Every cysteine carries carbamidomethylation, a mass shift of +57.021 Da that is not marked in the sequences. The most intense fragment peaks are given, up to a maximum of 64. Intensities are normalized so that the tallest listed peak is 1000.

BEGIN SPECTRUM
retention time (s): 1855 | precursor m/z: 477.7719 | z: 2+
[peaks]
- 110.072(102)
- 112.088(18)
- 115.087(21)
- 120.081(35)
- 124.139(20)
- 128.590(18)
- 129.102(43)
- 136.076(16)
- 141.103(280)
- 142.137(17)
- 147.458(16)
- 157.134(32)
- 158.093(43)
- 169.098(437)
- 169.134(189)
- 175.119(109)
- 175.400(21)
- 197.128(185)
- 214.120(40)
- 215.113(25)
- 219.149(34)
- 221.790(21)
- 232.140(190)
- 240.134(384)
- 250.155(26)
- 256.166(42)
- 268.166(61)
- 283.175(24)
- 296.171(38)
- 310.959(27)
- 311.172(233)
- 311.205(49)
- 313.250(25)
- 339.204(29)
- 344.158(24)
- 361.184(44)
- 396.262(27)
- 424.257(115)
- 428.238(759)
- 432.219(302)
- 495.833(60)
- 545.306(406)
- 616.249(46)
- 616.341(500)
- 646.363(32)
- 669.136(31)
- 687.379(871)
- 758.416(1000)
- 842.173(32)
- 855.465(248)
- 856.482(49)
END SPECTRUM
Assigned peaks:
ion	m/z
imm(R-17)	112.088
internal-PA-28	141.103
y1-17	158.093
internal-PA	169.098
a2	169.134
y1	175.119
b2	197.128
internal-AAA	214.120
y2-17	215.113
y2	232.140
internal-PAA	240.134
b3-18	250.155
internal-AAL	256.166
b3	268.166
internal-PAAA	311.172
a4	311.205
b4	339.204
y3-17	344.158
y3	361.184
internal-PAAAL	424.257
y9^2+	428.238
y4	432.219
y5	545.306
y6	616.341
y7	687.379
y8	758.416
y9	855.465
Matches:
* VPAAALAEGR - 99%
Formula: C41H71N13O13 | Precursor error: -0.2 ppm | Explained intensity: 89% | Cleavages seen: 9 of 9 | Protein match: Perilipin-5 (PLIN5, Q00G26) | Location: 339-348 | Species: Homo sapiens

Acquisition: The sample analysed here came from Homo sapiens. Fragmentation by HCD.